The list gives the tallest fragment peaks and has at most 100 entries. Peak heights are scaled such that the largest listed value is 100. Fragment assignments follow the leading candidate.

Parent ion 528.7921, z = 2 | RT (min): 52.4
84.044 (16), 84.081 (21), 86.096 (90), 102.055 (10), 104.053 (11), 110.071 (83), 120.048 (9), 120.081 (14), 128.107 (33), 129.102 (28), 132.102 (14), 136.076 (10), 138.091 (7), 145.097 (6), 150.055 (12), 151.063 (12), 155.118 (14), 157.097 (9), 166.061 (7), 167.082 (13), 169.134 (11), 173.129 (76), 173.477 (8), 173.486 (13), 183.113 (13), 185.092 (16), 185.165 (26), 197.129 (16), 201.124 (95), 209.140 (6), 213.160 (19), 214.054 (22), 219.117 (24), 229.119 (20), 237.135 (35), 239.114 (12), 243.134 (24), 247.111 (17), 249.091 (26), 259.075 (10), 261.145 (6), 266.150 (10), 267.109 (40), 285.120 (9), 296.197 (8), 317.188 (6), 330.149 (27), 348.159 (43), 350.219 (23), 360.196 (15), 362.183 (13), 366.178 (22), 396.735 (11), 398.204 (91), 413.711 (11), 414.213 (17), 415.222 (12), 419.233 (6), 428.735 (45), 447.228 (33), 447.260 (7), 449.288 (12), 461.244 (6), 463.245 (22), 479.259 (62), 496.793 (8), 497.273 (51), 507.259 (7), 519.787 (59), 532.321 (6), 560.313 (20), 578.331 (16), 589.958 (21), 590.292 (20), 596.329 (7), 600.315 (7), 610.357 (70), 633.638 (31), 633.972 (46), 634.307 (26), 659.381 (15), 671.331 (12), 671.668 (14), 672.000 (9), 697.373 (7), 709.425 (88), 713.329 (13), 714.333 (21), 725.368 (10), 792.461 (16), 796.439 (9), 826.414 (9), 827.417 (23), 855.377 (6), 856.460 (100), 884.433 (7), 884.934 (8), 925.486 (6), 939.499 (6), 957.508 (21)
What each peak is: y1 +I (132.102) | y2 +E (261.145) | y3 +H (398.204) | y4 +V (497.273) | y5 +I (610.357) | y6 +V (709.425) | y7 +M(ox) (856.460) | y7++ (428.735) | y8 +T (957.508) | y8++ (479.259) | b2 +VT (201.124) | b3 +M(ox) (348.159) | b4 +V (447.228) | b5 +I (560.313) | b6 +V (659.381) | b7 +H (796.439) | b8 +E (925.486) | b8++ (463.245) | y2-H2O (243.134) | y7-CH4SO (792.461) | y7-CH4SO++ (396.735) | y8-H2O (939.499) | y8-CH4SO++ (447.260) | b2-H2O (183.113) | b3-H2O (330.149) | a2 (173.129) | a4 (419.233) | a5 (532.321) | precursor-CH4SO++ (496.793) | precursor-H2O++ (519.787) | internal VI-CO (185.165) | internal VH-CO (209.140) | internal VI (213.160) | internal M(ox)V-CO (219.117) | internal VH (237.135) | internal HE-CO (239.114) | internal M(ox)V (247.111) | internal TM(ox) (249.091) | internal HE (267.109) | internal IVH (350.219) | internal M(ox)VI (360.196) | internal VHE (366.178) | internal VIVH (449.288) | internal TM(ox)VI (461.244) | imm. E-H2O (84.044) | imm. L/I (86.096) | imm. E (102.055) | imm. M (104.053) | imm. H (110.071)
Matches:
  VTM(ox)VIVHEI, very high, 99%
Molecular formula: C47H81N11O14S
Calculated mass: 1055.5685 Da
Intensity explained: 68%
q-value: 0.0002
Order taken from the database: none

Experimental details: The sample material stems from Homo sapiens. Proteolytic digestion was not part of the sample preparation. Spectra were acquired by HCD fragmentation; the instrument was Orbitrap Fusion.